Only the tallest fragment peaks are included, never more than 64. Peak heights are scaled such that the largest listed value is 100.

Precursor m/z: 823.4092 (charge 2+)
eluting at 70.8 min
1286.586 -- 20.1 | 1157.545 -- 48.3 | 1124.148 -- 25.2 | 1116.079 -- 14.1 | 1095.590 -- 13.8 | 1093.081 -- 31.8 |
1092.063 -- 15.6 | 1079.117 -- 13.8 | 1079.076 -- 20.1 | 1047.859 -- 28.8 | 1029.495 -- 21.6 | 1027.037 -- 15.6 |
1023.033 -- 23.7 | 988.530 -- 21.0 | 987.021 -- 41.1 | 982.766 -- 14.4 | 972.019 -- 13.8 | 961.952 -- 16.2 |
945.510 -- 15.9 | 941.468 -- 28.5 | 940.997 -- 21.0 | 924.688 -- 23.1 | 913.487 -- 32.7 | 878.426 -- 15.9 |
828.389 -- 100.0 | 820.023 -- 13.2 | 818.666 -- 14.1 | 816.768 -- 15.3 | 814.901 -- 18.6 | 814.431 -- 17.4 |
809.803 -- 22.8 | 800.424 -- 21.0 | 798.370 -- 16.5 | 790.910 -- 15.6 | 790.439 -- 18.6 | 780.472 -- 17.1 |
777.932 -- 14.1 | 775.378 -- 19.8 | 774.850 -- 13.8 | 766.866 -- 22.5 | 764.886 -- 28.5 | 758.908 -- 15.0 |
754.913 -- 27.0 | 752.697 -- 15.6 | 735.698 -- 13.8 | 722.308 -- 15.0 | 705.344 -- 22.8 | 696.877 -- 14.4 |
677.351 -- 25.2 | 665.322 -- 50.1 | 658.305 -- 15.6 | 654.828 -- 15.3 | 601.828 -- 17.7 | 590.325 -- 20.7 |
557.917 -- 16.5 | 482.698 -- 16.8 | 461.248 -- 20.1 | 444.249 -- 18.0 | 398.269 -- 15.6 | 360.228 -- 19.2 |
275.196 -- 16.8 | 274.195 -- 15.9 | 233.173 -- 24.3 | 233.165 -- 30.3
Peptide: LFVEESIYDEFVR
How sure: 99%
Share of listed intensity explained: 29% | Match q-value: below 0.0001 | Taxon: Bos taurus | Order not fixed by the main ion series: F2-V3, E5-S6, D9-R13
Peak labels:
233.165,a2
360.228,b3
665.322,y5
677.351,a6
705.344,b6
766.866,y12^2
800.424,b7-18
814.901,precursor-17^2
828.389,y6
941.468,y7
1157.545,y9
1286.586,y10

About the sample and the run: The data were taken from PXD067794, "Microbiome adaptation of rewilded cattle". The analysed material came from Bos taurus. Sample details: material: feces; setting: rewilded free-ranging herd, forest and coastal foraging; extract: microbial cell protein, in-gel tryptic digest. The protease used was trypsin. Data were collected on timsTOF Pro.